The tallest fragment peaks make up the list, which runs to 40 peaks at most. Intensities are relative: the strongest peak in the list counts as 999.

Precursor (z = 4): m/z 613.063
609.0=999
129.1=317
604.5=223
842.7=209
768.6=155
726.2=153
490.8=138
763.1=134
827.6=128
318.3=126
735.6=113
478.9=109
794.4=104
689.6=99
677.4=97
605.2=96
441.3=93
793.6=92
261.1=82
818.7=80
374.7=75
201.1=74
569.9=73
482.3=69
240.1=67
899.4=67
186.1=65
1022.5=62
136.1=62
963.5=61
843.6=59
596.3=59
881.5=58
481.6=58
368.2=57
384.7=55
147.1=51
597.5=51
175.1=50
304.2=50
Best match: QQQMHIVDMLSKEIHELQNK
Probability correct: 0.90
Explained intensity: 31%
Cleavages seen: 7 of 19
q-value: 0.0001
Order not fixed by the main ion series: Q1-I6, V7-D8, M9-S11, K12-E13, H15-Q18
Labelled peaks: {"y(1)-H2O": 129.1, "y(1)": 147.1, "b(2)-NH3": 240.1, "y(2)": 261.1, "b(5)-H2O^2+": 318.3, "b(3)-NH3": 368.2, "y(6)^2+": 384.7, "y(7)^2+ or y(11)-H2O^3+": 441.3, "b(8)^2+ or y(12)^3+": 490.8, "y(9)^2+": 569.9, "y(12)^2+": 735.6, "y(14)^2+": 842.7, "y(7)": 881.5, "b(8)-NH3": 963.5}

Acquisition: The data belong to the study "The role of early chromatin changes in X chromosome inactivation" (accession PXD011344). Sampled organism(s): Mus musculus. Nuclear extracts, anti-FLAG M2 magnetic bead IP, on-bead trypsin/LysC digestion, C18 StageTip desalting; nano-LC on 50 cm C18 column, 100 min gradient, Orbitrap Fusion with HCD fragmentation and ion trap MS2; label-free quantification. Experimental condition: strain: TX1072 female embryonic stem cell line or derived clone; material: embryonic stem cell nuclear extract; extract: anti-FLAG immunoprecipitation, on-bead digest. The protease here was trypsin. Note that the data were acquired on Orbitrap Fusion with HCD fragmentation. The fragment scans are low resolution (about ±0.5 m/z).